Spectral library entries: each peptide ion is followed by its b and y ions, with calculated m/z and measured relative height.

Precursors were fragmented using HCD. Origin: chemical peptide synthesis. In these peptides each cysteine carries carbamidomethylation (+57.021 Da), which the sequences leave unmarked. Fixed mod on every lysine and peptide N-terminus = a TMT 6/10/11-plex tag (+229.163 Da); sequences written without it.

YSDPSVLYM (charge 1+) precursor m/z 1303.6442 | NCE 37
mz[991.530] = 5 [b7]
mz[878.446] = 12 [b6]
mz[779.377] = 23 [b5]
mz[692.345] = 4 [b4]
mz[595.292] = 100 [b3]
mz[480.266] = 13 [b2]
mz[393.234] = 18 [b1]
mz[313.122] = 1 [y2]

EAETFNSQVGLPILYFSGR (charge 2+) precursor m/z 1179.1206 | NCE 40
mz[1999.028] = 5 [y18]
mz[1927.991] = 3 [y17]
mz[1798.949] = 10 [y16]
mz[1697.901] = 11 [y15]
mz[1550.833] = 17 [y14]
mz[1436.790] = 18 [y13]
mz[1405.716] = 13 [b11]
mz[1349.758] = 10 [y12]
mz[1292.632] = 31 [b10]
mz[1235.611] = 15 [b9]
mz[1221.699] = 21 [y11]
mz[1136.542] = 35 [b8]
mz[1122.631] = 40 [y10]
mz[1065.609] = 9 [y9]
mz[1008.484] = 25 [b7]
mz[952.525] = 67 [y8]
mz[921.452] = 44 [b6]
mz[855.472] = 5 [y7]
mz[807.409] = 38 [b5]
mz[742.388] = 21 [y6]
mz[660.340] = 64 [b4]
mz[629.304] = 26 [y5]
mz[559.292] = 100 [b3]
mz[533.308] = 1 [y9^2+]
mz[466.241] = 24 [y4]
mz[430.250] = 57 [b2]
mz[359.213] = 99 [b1]
mz[319.172] = 17 [y3]
mz[232.140] = 9 [y2]
mz[175.119] = 26 [y1]

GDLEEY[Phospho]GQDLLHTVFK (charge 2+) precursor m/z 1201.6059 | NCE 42
mz[1542.693] = 7 [b11]
mz[1429.609] = 13 [b10]
mz[1316.525] = 34 [b9]
mz[1201.498] = 6 [b8]
mz[1073.439] = 6 [b7]
mz[1016.418] = 13 [b6]
mz[973.603] = 7 [y6]
mz[860.519] = 28 [y5]
mz[773.388] = 38 [b5]
mz[723.460] = 31 [y4]
mz[644.345] = 43 [b4]
mz[622.413] = 25 [y3]
mz[523.344] = 50 [y2]
mz[515.303] = 24 [b3]
mz[402.219] = 100 [b2]
mz[376.276] = 56 [y1]
mz[287.192] = 15 [b1]

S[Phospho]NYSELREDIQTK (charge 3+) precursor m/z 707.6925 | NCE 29
mz[962.536] = 8 [y6]
mz[890.349] = 11 [b5]
mz[862.954] = 19 [y12^2+]
mz[833.493] = 6 [y5]
mz[822.877] = 4 [b11^2+]
mz[805.933] = 10 [y11^2+]
mz[724.401] = 13 [y10^2+]
mz[718.466] = 42 [y4]
mz[674.275] = 4 [b3]
mz[644.792] = 4 [b8^2+]
mz[616.364] = 100 [y8^2+]
mz[605.382] = 16 [y3]
mz[580.271] = 9 [b7^2+]
mz[559.822] = 13 [y7^2+]
mz[477.323] = 23 [y2]
mz[397.169] = 15 [b1]
mz[376.276] = 35 [y1]

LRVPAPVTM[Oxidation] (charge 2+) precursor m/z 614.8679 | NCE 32
mz[1063.682] = 13 [b8]
mz[962.635] = 53 [b7]
mz[886.482] = 3 [y8]
mz[863.566] = 3 [b6]
mz[766.514] = 47 [b5]
mz[730.380] = 1 [y7]
mz[631.312] = 7 [y6]
mz[598.424] = 11 [b3]
mz[534.259] = 2 [y5]
mz[532.345] = 100 [b8^2+]
mz[499.355] = 12 [b2]
mz[481.821] = 88 [b7^2+]
mz[463.222] = 26 [y4]
mz[432.287] = 61 [b6^2+]
mz[383.760] = 23 [b5^2+]
mz[366.169] = 1 [y3]
mz[348.242] = 3 [b4^2+]
mz[343.254] = 3 [b1]
mz[267.101] = 64 [y2]
mz[166.053] = 29 [y1]

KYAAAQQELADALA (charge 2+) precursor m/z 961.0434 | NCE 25
mz[1091.661] = 2 [b6]
mz[963.603] = 2 [b5]
mz[916.520] = 34 [b13^2+]
mz[892.566] = 2 [b4]
mz[824.459] = 100 [b11^2+]
mz[821.529] = 1 [b3]
mz[731.427] = 17 [b9^2+]
mz[674.885] = 17 [b8^2+]
mz[610.364] = 5 [b7^2+]
mz[274.176] = 1 [y3]

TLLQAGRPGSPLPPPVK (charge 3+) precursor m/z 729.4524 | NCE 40
mz[1217.745] = 4 [y10]
mz[969.604] = 7 [b7]
mz[928.570] = 9 [y16^2+]
mz[872.028] = 10 [y15^2+]
mz[856.506] = 4 [b15^2+]
mz[815.486] = 11 [y14^2+]
mz[813.503] = 8 [b6]
mz[766.502] = 66 [y5]
mz[759.454] = 16 [b13^2+]
mz[756.482] = 15 [b5]
mz[751.456] = 4 [y13^2+]
mz[715.938] = 5 [y12^2+]
mz[710.927] = 29 [b12^2+]
mz[685.445] = 28 [b4]
mz[669.450] = 72 [y4]
mz[654.385] = 13 [b11^2+]
mz[609.376] = 11 [y10^2+]
mz[605.859] = 18 [b10^2+]
mz[572.397] = 57 [y3]
mz[562.343] = 8 [b9^2+]
mz[557.386] = 24 [b3]
mz[532.339] = 6 [y8^2+]
mz[485.306] = 16 [b7^2+]
mz[475.344] = 10 [y2]
mz[444.302] = 29 [b2]
mz[383.755] = 15 [y5^2+]
mz[376.276] = 100 [y1]
mz[335.228] = 35 [y4^2+]
mz[331.218] = 31 [b1]
mz[286.702] = 11 [y3^2+]

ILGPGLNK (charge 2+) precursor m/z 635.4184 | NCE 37
mz[927.582] = 79 [y7]
mz[894.561] = 9 [b7]
mz[814.498] = 87 [y6]
mz[780.518] = 11 [b6]
mz[757.477] = 59 [y5]
mz[667.434] = 10 [b5]
mz[660.424] = 11 [y4]
mz[610.413] = 1 [b4]
mz[603.403] = 11 [y3]
mz[513.360] = 40 [b3]
mz[490.319] = 32 [y2]
mz[464.295] = 1 [y7^2+]
mz[456.338] = 60 [b2]
mz[407.753] = 3 [y6^2+]
mz[379.242] = 9 [y5^2+]
mz[376.276] = 27 [y1]
mz[343.254] = 100 [b1]

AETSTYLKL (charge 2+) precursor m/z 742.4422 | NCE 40
mz[1183.677] = 6 [y8]
mz[1054.635] = 11 [y7]
mz[995.525] = 34 [b7]
mz[953.587] = 13 [y6]
mz[882.441] = 62 [b6]
mz[866.555] = 12 [y5]
mz[765.507] = 29 [y4]
mz[719.377] = 71 [b5]
mz[676.895] = 16 [b8^2+]
mz[618.330] = 42 [b4]
mz[602.444] = 41 [y3]
mz[531.298] = 46 [b3]
mz[489.360] = 83 [y2]
mz[430.250] = 100 [b2]
mz[301.207] = 86 [b1]

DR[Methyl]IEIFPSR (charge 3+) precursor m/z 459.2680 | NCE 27
mz[1017.593] = 4 [b6]
mz[861.483] = 8 [y7]
mz[748.399] = 10 [y6]
mz[619.356] = 41 [y5]
mz[601.343] = 100 [b8^2+]
mz[557.827] = 14 [b7^2+]
mz[516.303] = 36 [y8^2+]
mz[509.300] = 92 [b6^2+]
mz[506.272] = 42 [y4]
mz[435.766] = 23 [b5^2+]
mz[431.245] = 3 [y7^2+]
mz[379.224] = 64 [b4^2+]
mz[359.204] = 46 [y3]
mz[345.197] = 48 [b1]
mz[314.703] = 7 [b3^2+]
mz[258.161] = 31 [b2^2+]
mz[253.640] = 5 [y4^2+]
mz[180.106] = 4 [y3^2+]
mz[175.119] = 68 [y1]

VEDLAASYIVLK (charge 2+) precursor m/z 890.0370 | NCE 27
mz[1450.835] = 5 [y11]
mz[1403.798] = 5 [b11]
mz[1321.793] = 4 [y10]
mz[1290.714] = 11 [b10]
mz[1206.766] = 24 [y9]
mz[1191.646] = 11 [b9]
mz[1093.682] = 12 [y8]
mz[1078.562] = 7 [b8]
mz[1022.645] = 18 [y7]
mz[951.608] = 21 [y6]
mz[915.498] = 13 [b7]
mz[864.576] = 14 [y5]
mz[828.466] = 27 [b6]
mz[757.429] = 31 [b5]
mz[701.512] = 17 [y4]
mz[686.392] = 25 [b4]
mz[588.428] = 35 [y3]
mz[573.308] = 100 [b3]
mz[489.360] = 48 [y2]
mz[458.281] = 24 [b2]
mz[376.276] = 64 [y1]
mz[329.239] = 36 [b1]

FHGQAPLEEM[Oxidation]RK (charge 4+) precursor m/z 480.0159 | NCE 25
mz[770.415] = 12 [b5]
mz[702.379] = 8 [y10^2+]
mz[699.378] = 8 [b4]
mz[673.869] = 4 [y9^2+]
mz[619.822] = 8 [b9^2+]
mz[609.839] = 42 [y8^2+]
mz[574.321] = 100 [y7^2+]
mz[571.319] = 12 [b3]
mz[555.301] = 8 [b8^2+]
mz[525.794] = 8 [y6^2+]
mz[514.298] = 21 [b2]
mz[469.252] = 8 [y5^2+]
mz[406.895] = 4 [y8^3+]
mz[404.731] = 4 [y4^2+]
mz[385.711] = 50 [b5^2+]
mz[383.216] = 29 [y7^3+]
mz[377.239] = 4 [b1]
mz[376.276] = 8 [y1]
mz[350.192] = 79 [b4^2+]
mz[340.210] = 12 [y3^2+]
mz[286.163] = 8 [b3^2+]
mz[257.652] = 17 [b2^2+]

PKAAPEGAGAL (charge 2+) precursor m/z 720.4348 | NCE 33
mz[1237.730] = 2 [b9]
mz[1180.709] = 3 [b8]
mz[1109.672] = 4 [b7]
mz[1052.651] = 5 [b6]
mz[826.555] = 28 [b4]
mz[755.518] = 10 [b3]
mz[685.352] = 3 [y8]
mz[684.481] = 5 [b2]
mz[654.887] = 100 [b10^2+]
mz[619.369] = 98 [b9^2+]
mz[614.314] = 19 [y7]
mz[590.858] = 54 [b8^2+]
mz[555.340] = 29 [b7^2+]
mz[526.829] = 36 [b6^2+]
mz[462.308] = 3 [b5^2+]
mz[388.219] = 2 [y5]
mz[331.198] = 1 [y4]
mz[260.160] = 2 [y3]
mz[203.139] = 5 [y2]
mz[132.102] = 6 [y1]